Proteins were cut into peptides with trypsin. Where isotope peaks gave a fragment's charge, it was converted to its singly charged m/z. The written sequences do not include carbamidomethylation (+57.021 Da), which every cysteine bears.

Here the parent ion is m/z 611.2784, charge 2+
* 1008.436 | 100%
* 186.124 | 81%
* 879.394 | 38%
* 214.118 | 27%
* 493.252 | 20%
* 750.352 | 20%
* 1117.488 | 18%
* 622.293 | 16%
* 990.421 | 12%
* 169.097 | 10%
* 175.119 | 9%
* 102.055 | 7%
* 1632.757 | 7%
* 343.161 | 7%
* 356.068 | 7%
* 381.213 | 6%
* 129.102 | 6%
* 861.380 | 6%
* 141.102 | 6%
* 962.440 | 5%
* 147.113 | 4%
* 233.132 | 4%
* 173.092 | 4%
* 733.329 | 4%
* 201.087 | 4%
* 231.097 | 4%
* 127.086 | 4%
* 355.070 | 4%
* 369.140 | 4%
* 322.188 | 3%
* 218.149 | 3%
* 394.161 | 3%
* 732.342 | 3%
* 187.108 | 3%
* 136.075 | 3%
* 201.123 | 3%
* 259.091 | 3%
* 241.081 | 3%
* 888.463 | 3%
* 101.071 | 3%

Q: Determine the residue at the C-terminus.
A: It is arginine (R).

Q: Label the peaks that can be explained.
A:
175.119 y1 +R
322.188 y2 +F
493.252 y4 +GN
622.293 y5 +E
750.352 y6 +Q
879.394 y7 +E
1008.436 y8 +E
214.118 b2 +NV
343.161 b3 +E
732.342 y6-18
733.329 y6-17
861.380 y7-18
990.421 y8-18
186.124 a2
231.097 int EE-28
241.081 int EE-18
259.091 int EE
101.071 immonium Q
102.055 immonium E

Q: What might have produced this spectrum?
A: NVEEQEGNFR (firm, 99%)

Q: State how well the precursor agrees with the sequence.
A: The error is +0.1 ppm relative to the theoretical m/z of 611.2784.

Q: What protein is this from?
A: Uncharacterized protein LOC104218642 (LOC104218642, A0A1U7VYM5, Nicotiana sylvestris), residues 1242 to 1251; it is shared, with other genes numbering 2.